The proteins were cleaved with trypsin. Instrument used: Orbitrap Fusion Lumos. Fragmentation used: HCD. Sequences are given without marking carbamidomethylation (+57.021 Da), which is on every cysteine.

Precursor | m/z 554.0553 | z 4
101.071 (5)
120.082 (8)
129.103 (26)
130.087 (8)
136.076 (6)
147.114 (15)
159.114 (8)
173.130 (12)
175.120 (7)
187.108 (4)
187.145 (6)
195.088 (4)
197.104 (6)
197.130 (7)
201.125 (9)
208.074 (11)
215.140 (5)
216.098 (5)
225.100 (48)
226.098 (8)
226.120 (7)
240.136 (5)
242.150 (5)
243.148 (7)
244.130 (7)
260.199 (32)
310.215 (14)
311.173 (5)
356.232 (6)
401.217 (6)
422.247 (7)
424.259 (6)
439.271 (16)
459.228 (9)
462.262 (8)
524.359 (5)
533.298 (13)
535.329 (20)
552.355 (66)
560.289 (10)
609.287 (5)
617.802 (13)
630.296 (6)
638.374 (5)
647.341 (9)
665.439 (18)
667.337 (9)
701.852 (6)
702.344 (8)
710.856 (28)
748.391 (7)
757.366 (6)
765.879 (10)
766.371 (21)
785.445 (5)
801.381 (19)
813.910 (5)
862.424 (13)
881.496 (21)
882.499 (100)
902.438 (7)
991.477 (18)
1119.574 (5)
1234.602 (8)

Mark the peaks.
ion	m/z
y1	147.11
y2	260.20
y4	462.26
y5	533.30
y6	647.34
y7	748.39
y9	991.48
y10	1119.57
y10^2+	560.29
y11	1234.60
y11^2+	617.80
y12^2+	667.34
y13^2+	710.86
b2	243.15
b4	439.27
b5	552.36
b6	665.44
y1-H2O	129.10
y1-NH3	130.09
y11-NH3^2+	609.29
y13-H2O^2+	701.85
y13-NH3^2+	702.34
y14-H2O^2+	765.88
y14-NH3^2+	766.37
b2-NH3	226.12
b4-NH3	422.25
b5-NH3	535.33
a5	524.36
SV-CO internal	159.11
SV internal	187.11
PV internal	197.13
QS internal	216.10
LQ internal	242.15
DK internal	244.13
PVL internal	310.22
NPV internal	311.17
NPVL internal	424.26
imm(Q)	101.07

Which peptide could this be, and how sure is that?
* KNPVLLQSVDKENTNASDLK - 0.99

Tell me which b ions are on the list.
b2, b4, b5 and b6.

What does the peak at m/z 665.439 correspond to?
The identity of the m/z 665.439 peak is b6: the first 6 residues (KNPVLL), charge 1+.

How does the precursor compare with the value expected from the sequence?
Theoretical m/z 554.0498; mass error +10.0 ppm.